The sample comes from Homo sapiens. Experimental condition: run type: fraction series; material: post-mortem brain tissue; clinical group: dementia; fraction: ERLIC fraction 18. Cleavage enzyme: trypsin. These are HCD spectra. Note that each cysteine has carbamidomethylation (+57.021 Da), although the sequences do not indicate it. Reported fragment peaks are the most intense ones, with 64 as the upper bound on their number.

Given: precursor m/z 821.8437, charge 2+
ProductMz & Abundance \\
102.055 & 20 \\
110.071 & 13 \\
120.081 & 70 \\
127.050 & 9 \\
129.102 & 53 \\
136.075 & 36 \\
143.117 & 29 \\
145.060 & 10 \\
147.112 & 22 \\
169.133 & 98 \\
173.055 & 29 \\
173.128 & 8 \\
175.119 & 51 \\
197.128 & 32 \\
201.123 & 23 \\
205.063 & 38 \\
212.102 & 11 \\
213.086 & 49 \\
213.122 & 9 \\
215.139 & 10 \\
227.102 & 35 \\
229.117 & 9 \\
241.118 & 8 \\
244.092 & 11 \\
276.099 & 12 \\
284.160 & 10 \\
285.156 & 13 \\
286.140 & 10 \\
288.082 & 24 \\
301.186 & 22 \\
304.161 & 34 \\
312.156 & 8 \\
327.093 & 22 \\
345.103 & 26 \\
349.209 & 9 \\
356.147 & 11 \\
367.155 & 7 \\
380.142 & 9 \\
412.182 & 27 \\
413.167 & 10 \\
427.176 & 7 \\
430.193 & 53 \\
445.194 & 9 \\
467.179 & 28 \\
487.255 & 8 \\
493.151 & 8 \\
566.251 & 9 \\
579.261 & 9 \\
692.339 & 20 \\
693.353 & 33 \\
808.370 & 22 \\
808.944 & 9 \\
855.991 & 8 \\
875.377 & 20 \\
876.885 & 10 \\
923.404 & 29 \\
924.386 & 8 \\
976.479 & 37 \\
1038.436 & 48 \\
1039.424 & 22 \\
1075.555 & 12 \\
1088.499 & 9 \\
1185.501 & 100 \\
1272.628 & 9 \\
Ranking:
#1 GDDGIFDDN(+0.98)FIEER (prob. 0.99)
Molecular formula: C70H99N17O29
Theoretical neutral mass: 1641.6795 Da
Bond coverage: 9 of 13
Source protein: Sorting nexin-3 (SNX3, O60493)
Species: Homo sapiens
Observed mass: 1641.673 Da
Ions assigned:
y1 175.119
y2 304.161
y5 693.353
y7 923.404
y8 1038.436
y9 1185.501
b2 173.055
b3 288.082
b4 345.103
b4-H2O 327.093
a2 145.060
int(DGI) 286.140
int(FDDN(+0.98)) 493.151
immonium E 102.055
immonium F 120.081